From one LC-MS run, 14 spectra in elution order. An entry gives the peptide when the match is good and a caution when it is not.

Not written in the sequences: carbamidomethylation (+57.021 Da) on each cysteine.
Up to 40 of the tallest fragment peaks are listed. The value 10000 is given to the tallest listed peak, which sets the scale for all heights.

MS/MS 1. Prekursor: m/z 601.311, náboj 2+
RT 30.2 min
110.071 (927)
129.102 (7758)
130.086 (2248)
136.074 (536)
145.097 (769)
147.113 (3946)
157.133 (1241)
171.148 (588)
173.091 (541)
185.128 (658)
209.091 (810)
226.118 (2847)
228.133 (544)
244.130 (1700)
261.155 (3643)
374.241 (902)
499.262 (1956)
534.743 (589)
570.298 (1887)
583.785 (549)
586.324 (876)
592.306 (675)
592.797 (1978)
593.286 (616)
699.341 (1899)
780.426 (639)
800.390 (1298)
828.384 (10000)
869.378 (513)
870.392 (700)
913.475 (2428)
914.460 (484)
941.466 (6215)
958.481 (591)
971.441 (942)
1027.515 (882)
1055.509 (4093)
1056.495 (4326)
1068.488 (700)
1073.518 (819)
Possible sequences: {"AIRNDEELNK": "99%"}
Calculated monoisotopic mass: 1200.6099 Da; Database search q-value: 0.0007
Identified fragments: b7+ = 828.384, y1-H2O+ = 129.102, b8+ = 941.466, b9+ = 1055.509, y1+ = 147.113, y2+ = 261.155, a8+ = 913.475, y1-NH3+ = 130.086, p-NH3++ = 592.797, internal-IRND = 499.262, b6+ = 699.341, b5+ = 570.298, y2-NH3+ = 244.130, a7+ = 800.390, a2+ = 157.133, y3+ = 374.241, a9+ = 1027.515, p-H2O++ = 592.306, b2+ = 185.128, internal-LN = 228.133

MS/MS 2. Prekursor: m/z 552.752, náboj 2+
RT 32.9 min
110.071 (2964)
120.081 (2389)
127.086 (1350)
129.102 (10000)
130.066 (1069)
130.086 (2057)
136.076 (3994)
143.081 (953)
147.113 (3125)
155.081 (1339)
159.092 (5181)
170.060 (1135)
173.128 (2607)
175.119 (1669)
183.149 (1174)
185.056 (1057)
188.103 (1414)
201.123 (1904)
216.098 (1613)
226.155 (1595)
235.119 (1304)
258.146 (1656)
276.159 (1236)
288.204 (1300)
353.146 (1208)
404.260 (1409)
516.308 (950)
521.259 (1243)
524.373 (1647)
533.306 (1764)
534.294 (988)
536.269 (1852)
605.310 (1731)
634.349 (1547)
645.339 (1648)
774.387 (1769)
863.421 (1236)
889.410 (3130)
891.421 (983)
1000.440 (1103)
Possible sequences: {"NTDEM[Oxidation]VE[Dehydrated]LR": "70%", "NTDE[Dehydrated]M[Oxidation]VELR": "15%", "anything else": "15%"}
Too few site-determining ions to place the modification firmly.
Identified fragments (first sequence): y7+ = 889.410, y6+ = 774.387, y1+ = 175.119, y5+ = 645.339, b2+ = 216.098, a2+ = 188.103, y2+ = 288.204

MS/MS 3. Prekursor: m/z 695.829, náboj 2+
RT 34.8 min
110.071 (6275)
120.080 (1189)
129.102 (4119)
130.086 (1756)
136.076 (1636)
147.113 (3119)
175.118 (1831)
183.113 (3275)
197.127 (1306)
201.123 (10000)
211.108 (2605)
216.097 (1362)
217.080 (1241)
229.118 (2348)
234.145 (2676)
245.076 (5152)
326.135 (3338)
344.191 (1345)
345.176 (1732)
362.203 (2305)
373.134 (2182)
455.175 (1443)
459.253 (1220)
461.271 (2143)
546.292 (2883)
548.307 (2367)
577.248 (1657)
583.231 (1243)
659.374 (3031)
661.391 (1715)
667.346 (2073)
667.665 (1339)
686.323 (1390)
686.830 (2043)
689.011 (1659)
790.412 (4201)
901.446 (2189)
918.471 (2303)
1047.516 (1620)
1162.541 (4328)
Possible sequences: {"EVDEQM[Oxidation]LS[Dehydrated]VQSK": "55%", "anything else": "45%"}
Identified fragments: a2+ = 201.123, internal-DE = 245.076, y10+ = 1162.541, y7+ = 790.412, y1-H2O+ = 129.102, b3-H2O+ = 326.135, internal-LS[Dehydrated] = 183.113, y1+ = 147.113, y2+ = 234.145, b2-H2O+ = 211.108, b2+ = 229.118, y3+ = 362.203, y8+ = 918.471, y8-NH3+ = 901.446, internal-DEQ = 373.134, y4+ = 461.271, p-H2O++ = 686.830, y1-NH3+ = 130.086, y3-NH3+ = 345.176, y9+ = 1047.516, b4-H2O+ = 455.175, internal-QS = 216.097, y3-H2O+ = 344.191, b5-H2O+ = 583.231, internal-DE-CO = 217.080

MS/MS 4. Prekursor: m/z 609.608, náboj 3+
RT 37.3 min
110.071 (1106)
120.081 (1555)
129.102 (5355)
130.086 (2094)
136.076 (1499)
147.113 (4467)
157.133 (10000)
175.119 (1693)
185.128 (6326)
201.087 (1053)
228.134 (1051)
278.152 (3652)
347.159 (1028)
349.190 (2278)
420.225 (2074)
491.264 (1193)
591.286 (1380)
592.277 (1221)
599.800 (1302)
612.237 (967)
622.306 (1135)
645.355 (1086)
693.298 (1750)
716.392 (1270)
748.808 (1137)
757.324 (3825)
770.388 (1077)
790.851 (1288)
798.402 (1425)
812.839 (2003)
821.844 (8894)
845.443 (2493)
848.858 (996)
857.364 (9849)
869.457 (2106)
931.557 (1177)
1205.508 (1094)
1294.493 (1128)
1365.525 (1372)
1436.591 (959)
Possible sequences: {"LAEQAERYDDM[Oxidation]AS[Dehydrated]AMK": "30%", "LAEQAERYD[Dehydrated]DM[Oxidation]ASAMK": "25%", "LAEQAERYDD[Dehydrated]M[Oxidation]ASAMK": "20%", "LAEQAE[Dehydrated]RYDDM[Oxidation]ASAMK": "10%", "anything else": "15%"}
Too few site-determining ions to place the modification firmly.
Identified fragments (first sequence): a2+ = 157.133, y15++ = 857.364, y14++ = 821.844, b2+ = 185.128, y1-H2O+ = 129.102, y1+ = 147.113, y13++ = 757.324, y2+ = 278.152, y3+ = 349.190, y1-NH3+ = 130.086, y14-H2O++ = 812.839, y12++ = 693.298, Y immonium = 136.076, y13-NH3++ = 748.808, internal-AE = 201.087, y15-NH3++ = 848.858

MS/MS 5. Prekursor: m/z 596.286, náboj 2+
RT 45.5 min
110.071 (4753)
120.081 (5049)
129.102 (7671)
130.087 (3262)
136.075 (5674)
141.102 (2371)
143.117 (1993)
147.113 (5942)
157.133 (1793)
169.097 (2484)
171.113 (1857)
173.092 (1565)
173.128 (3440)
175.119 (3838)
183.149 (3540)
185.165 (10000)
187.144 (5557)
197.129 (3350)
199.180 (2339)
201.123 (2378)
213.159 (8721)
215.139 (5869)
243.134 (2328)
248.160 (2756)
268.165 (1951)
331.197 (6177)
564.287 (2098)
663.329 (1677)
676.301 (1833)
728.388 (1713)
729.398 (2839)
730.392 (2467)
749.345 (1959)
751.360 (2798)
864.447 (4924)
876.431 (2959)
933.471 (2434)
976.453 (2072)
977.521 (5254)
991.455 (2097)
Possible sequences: {"PAM[Oxidation]NVNDSVTK": "90%"}
Calculated monoisotopic mass: 1190.5601 Da; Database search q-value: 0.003
Identified fragments: y1-H2O+ = 129.102, y1+ = 147.113, y1-NH3+ = 130.087, y2+ = 248.160, b2+ = 169.097, a2+ = 141.102, p-CH4SO++ = 564.287, y6+ = 663.329

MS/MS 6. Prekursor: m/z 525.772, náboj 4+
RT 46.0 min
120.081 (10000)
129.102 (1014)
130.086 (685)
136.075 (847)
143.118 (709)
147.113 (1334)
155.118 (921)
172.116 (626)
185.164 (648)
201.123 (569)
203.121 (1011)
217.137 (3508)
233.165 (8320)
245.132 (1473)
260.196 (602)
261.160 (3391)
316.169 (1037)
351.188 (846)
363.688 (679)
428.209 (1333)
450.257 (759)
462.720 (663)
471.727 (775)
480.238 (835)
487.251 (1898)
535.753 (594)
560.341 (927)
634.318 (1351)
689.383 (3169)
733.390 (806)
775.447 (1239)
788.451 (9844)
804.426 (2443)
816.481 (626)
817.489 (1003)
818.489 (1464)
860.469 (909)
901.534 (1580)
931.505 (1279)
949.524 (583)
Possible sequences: {"RGHVFEESQVAGT[Dehydrated]PMFVVK": "75%", "anything else": "25%"}
Identified fragments: F immonium = 120.081, y1+ = 147.113, b7++ = 428.209, y9+ = 931.505, y1-H2O+ = 129.102, y8+ = 860.469, b3+ = 351.188, b8++ = 471.727, b4+ = 450.257, y1-NH3+ = 130.086, b6++ = 363.688, b8-H2O++ = 462.720, b9++ = 535.753

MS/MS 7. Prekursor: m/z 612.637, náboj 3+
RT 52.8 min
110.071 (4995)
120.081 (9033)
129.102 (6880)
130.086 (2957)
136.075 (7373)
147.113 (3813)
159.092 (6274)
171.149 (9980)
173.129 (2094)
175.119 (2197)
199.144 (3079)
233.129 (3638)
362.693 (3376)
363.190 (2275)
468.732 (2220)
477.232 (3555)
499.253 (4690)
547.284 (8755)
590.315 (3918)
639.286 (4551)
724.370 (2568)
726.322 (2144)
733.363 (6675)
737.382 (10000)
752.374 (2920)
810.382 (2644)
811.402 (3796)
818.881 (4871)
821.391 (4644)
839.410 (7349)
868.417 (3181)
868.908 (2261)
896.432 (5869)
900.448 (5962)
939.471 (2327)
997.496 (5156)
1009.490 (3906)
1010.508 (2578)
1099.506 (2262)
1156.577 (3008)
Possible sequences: {"FDRGYISPYFINTS[Formyl]K": "65%", "FDRGYISPYFINT[Formyl]SK": "25%"}
Too few site-determining ions to place the modification firmly.
Identified fragments (first sequence): y6+ = 737.382, F immonium = 120.081, Y immonium = 136.075, b7+ = 839.410, y1-H2O+ = 129.102, y7+ = 900.448, y8+ = 997.496, y8++ = 499.253, b7-H2O+ = 821.391, b5+ = 639.286, y5+ = 590.315, y1+ = 147.113, y4+ = 477.232, y1-NH3+ = 130.086, b6+ = 752.374, y3+ = 363.190, b9+ = 1099.506, b8++ = 468.732

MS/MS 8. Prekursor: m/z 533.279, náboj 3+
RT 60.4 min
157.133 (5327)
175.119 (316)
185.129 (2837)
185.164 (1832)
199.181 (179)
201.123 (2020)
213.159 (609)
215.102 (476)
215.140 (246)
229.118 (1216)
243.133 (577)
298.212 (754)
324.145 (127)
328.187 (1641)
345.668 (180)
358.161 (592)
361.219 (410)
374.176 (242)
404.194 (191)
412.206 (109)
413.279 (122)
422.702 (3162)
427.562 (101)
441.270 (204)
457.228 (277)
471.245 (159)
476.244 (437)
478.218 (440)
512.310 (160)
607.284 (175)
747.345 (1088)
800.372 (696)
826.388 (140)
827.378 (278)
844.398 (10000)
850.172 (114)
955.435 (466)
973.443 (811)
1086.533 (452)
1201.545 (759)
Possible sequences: {"AILVDLEPGT[Dehydrated]MDSVR": "90%"}
Calculated monoisotopic mass: 1596.8181 Da; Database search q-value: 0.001
Identified fragments: y8+ = 844.398, a2+ = 157.133, y8++ = 422.702, b2+ = 185.129, internal-DL-CO = 201.123, internal-LV-CO = 185.164, internal-LVD = 328.187, internal-DL = 229.118, y7+ = 747.345, y9+ = 973.443, y11+ = 1201.545, b3+ = 298.212, internal-LV = 213.159, internal-DLE = 358.161, internal-LE = 243.133, internal-VD = 215.102, y9-H2O+ = 955.435, y10+ = 1086.533, y9-H2O++ = 478.218, y4+ = 476.244, y3+ = 361.219, y1+ = 175.119, y8-NH3+ = 827.378, internal-VDLE = 457.228, internal-LE-CO = 215.140, y7++ = 374.176, internal-ILVD = 441.270, y6++ = 345.668, y5+ = 607.284, b5+ = 512.310, y8-H2O+ = 826.388

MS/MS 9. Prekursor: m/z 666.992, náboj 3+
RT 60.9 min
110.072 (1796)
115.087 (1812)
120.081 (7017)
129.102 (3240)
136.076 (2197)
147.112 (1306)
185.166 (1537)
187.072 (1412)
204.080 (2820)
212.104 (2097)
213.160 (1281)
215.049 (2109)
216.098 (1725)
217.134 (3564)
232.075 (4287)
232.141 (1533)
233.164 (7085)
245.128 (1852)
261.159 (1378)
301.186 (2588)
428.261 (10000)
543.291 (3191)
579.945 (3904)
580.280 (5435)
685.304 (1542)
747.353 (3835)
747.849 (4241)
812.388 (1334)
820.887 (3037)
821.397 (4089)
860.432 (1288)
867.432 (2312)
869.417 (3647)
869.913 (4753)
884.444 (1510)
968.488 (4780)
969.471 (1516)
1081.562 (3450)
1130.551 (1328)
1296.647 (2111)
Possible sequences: {"ACADATLSQITN[Ammonia-loss]NIDPVGR": "20%", "ACADATLSQITNN[Ammonia-loss]IDPVGR": "20%", "anything else": "60%"}
Too few site-determining ions to place the modification firmly.
Identified fragments (first sequence): y4+ = 428.261, y9+ = 968.488, b2+ = 232.075, y10+ = 1081.562, y5+ = 543.291, a2+ = 204.080, y8+ = 867.432, y12+ = 1296.647, b7-H2O+ = 685.304, y2+ = 232.141, y17++ = 884.444

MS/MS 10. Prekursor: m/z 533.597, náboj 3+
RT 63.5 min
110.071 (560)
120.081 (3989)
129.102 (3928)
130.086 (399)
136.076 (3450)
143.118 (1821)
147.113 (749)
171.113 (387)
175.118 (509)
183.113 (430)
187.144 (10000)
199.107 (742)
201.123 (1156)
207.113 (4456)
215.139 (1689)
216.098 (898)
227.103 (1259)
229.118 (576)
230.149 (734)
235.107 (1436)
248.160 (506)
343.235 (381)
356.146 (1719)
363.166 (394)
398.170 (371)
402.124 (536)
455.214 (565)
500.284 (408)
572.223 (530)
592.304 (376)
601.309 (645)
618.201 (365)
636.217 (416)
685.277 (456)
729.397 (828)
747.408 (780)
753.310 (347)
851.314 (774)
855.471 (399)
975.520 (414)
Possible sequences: {"SFYPEEVS[Dehydrated]SMVLTK": "30%", "SFYPEEVSS[Dehydrated]MVLTK": "30%", "SFYPEEVSSMVLT[Dehydrated]K": "20%", "anything else": "20%"}
Too few site-determining ions to place the modification firmly.
Identified fragments (first sequence): a2+ = 207.113, F immonium = 120.081, y1-H2O+ = 129.102, Y immonium = 136.076, internal-PEE = 356.146, b2+ = 235.107, y7-H2O+ = 729.397, y7+ = 747.408, y1+ = 147.113, y2-H2O+ = 230.149, y11++ = 601.309, internal-PEEV = 455.214, y2+ = 248.160, y9+ = 975.520, y1-NH3+ = 130.086, y3-H2O+ = 343.235, y11-H2O++ = 592.304, b3+ = 398.170, b6+ = 753.310

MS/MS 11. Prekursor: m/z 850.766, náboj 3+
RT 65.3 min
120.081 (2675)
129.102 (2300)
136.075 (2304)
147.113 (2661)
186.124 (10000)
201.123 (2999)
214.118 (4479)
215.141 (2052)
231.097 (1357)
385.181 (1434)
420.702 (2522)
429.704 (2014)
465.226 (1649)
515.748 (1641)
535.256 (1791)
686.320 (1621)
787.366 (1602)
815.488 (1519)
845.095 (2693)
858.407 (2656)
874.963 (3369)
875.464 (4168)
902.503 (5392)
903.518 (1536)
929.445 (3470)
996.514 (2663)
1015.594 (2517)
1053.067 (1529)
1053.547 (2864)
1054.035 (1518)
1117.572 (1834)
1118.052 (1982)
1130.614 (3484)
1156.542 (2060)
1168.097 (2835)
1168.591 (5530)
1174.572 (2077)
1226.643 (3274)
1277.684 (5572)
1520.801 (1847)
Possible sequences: {"[Carbamyl]-RGTGGVDTAATGSVFDISNLDRLGK": "30%", "anything else": "70%"}
Identified fragments: y2-H2O+ = 186.124, y11+ = 1277.684, y8+ = 902.503, internal-GGV = 214.118, y10+ = 1130.614, b10+ = 929.445, internal-IS = 201.123, p-NH3+++ = 845.095, F immonium = 120.081, y1+ = 147.113, b9+ = 858.407, b9-H2O++ = 420.702, y9+ = 1015.594, y1-H2O+ = 129.102, b13-H2O+ = 1156.542, b9++ = 429.704, y14+ = 1520.801, b12-H2O++ = 535.256, b10++ = 465.226, b11++ = 515.748, b7+ = 686.320, b8+ = 787.366, b8-H2O++ = 385.181

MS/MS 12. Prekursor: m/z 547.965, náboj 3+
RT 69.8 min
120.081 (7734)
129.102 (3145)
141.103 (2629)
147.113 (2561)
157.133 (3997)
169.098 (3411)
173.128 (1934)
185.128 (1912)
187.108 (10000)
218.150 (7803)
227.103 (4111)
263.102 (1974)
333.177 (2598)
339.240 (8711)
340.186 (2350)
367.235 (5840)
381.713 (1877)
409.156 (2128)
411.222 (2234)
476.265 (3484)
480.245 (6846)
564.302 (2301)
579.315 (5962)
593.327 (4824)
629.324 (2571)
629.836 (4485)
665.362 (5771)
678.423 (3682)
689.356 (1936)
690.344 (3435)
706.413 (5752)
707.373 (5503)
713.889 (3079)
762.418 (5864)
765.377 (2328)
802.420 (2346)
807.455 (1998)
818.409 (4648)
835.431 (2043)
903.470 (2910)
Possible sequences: {"ALTVPE[Dehydrated]LTQQVFDAK": "55%", "ALT[Dehydrated]VPELTQQVFDAK": "20%", "ALTVPELT[Dehydrated]QQVFDAK": "15%", "anything else": "10%"}
Too few site-determining ions to place the modification firmly.
Identified fragments (first sequence): y2+ = 218.150, F immonium = 120.081, y4+ = 480.245, y5+ = 579.315, b4-H2O+ = 367.235, b7+ = 706.413, y6+ = 707.373, b6+ = 593.327, y7-NH3+ = 818.409, a2+ = 157.133, a7+ = 678.423, y6-NH3+ = 690.344, y1-H2O+ = 129.102, y3+ = 333.177, y11++ = 629.324, y1+ = 147.113, y7+ = 835.431, b8+ = 807.455, internal-FD = 263.102, y6-H2O+ = 689.356, b2+ = 185.128

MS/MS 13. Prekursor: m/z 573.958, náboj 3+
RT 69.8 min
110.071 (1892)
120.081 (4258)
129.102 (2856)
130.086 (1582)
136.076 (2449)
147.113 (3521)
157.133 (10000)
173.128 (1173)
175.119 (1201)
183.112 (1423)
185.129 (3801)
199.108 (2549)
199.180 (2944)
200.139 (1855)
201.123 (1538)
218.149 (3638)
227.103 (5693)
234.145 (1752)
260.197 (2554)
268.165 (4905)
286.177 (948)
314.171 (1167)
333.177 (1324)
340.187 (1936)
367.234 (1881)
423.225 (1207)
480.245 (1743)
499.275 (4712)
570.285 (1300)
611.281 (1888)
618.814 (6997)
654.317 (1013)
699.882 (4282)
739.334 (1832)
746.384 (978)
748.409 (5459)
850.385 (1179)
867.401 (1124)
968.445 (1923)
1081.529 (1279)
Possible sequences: {"ALT[Formyl]VPELTQQMFDAK": "40%", "ALTVPELT[Formyl]QQMFDAK": "5%", "anything else": "55%"}
Too few site-determining ions to place the modification firmly.
Identified fragments (first sequence): a2+ = 157.133, internal-PE = 227.103, F immonium = 120.081, b2+ = 185.129, y2+ = 218.149, y1+ = 147.113, y1-H2O+ = 129.102, internal-PE-CO = 199.108, internal-PEL = 340.187, y8+ = 968.445, y5+ = 611.281, y2-H2O+ = 200.139, y6+ = 739.334, y4+ = 480.245, y1-NH3+ = 130.086, y2-NH3+ = 201.123, y3+ = 333.177, y9+ = 1081.529, y7-NH3+ = 850.385, b3+ = 314.171, y7+ = 867.401, y11++ = 654.317, a3+ = 286.177

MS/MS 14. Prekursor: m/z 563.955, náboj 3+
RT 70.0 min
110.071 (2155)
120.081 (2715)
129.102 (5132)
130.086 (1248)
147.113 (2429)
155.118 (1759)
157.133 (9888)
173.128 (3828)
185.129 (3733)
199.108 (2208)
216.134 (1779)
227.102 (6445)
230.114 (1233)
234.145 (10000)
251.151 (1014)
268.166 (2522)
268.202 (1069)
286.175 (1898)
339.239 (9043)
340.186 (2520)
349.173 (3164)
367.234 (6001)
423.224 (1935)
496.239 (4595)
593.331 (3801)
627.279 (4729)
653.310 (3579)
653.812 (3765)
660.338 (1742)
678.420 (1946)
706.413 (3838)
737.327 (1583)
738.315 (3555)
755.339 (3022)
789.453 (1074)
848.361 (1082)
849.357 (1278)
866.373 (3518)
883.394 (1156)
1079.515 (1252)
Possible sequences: {"ALTVPELT[Dehydrated]QQMFDSK": "45%", "ALTVPE[Dehydrated]LTQQMFDSK": "40%", "anything else": "15%"}
Too few site-determining ions to place the modification firmly.
Identified fragments (first sequence): y2+ = 234.145, a2+ = 157.133, internal-PE = 227.102, b4-H2O+ = 367.234, y1-H2O+ = 129.102, y5+ = 627.279, y4+ = 496.239, b7-H2O+ = 706.413, b6-H2O+ = 593.331, y11++ iso1 = 653.812, b2+ = 185.129, y11++ = 653.310, y6-NH3+ = 738.315, y7-NH3+ = 866.373, y3+ = 349.173, y6+ = 755.339, F immonium = 120.081, b3-H2O+ = 268.166, internal-PEL = 340.186, y1+ = 147.113, internal-PE-CO = 199.108, internal-PELT[Dehydrated] = 423.224, b3+ = 286.175, y2-H2O+ = 216.134, y6-H2O+ = 737.327, y9+ = 1079.515, y1-NH3+ = 130.086, y7+ = 883.394, b8-H2O+ = 789.453

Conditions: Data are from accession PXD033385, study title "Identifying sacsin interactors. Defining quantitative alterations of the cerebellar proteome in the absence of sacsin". Species in the dataset: Homo sapiens and Mus musculus. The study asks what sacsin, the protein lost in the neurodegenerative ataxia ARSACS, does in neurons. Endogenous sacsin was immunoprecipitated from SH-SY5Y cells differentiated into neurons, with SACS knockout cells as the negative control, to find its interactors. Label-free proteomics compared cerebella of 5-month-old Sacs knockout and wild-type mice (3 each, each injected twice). Sample conditions: strain: C57BL/6; material: cerebellum; genotype: Sacs knockout; extract: whole tissue lysate (8 M urea); method: Orbitrap Exploris 480. enzyme=trypsin. Fragmented using HCD.